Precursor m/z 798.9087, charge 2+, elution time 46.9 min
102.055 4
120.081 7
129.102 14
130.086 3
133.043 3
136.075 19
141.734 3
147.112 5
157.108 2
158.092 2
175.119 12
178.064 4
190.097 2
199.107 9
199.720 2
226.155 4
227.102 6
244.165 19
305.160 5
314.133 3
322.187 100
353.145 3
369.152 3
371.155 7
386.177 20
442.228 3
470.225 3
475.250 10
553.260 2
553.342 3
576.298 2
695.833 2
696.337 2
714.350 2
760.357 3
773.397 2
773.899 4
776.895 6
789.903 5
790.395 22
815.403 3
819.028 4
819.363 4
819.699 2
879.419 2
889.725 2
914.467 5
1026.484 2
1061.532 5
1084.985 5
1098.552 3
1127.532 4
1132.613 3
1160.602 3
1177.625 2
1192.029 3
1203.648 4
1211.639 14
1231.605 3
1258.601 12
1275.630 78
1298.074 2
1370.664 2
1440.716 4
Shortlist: {"RGGDLTNTVFVDFR": 0.99}
Modified residues: none | Calculated monoisotopic mass: 1595.8056 Da | Explained intensity: 62% | Backbone bonds with an ion: 10 of 13 | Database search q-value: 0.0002 | Species: Homo sapiens | Order not fixed by the main ion series: G2-D4, T6-N7
Matched peaks:
175.119 y1
322.187 y2
1098.552 y9
1211.639 y10
1440.716 y13
386.177 b4
714.350 b7
815.403 b8
914.467 b9
1061.532 b10
1160.602 b11
1275.630 b12
157.108 y1-H2O
158.092 y1-NH3
305.160 y2-NH3
369.152 b4-NH3
696.337 b7-H2O
1258.601 b12-NH3
1132.613 a11
789.903 precursor-H2O^2+
790.395 precursor-NH3^2+
120.081 imm F

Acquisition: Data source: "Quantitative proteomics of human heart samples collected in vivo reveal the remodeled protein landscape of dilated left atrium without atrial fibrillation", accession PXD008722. The sample comes from Homo sapiens. Conditions of this sample: material: right atrium biopsy; clinical group: mitral valve regurgitation; fraction: 11. Digestion of the proteins employed trypsin. Fragmentation was carried out by HCD, with Q Exactive as the instrument.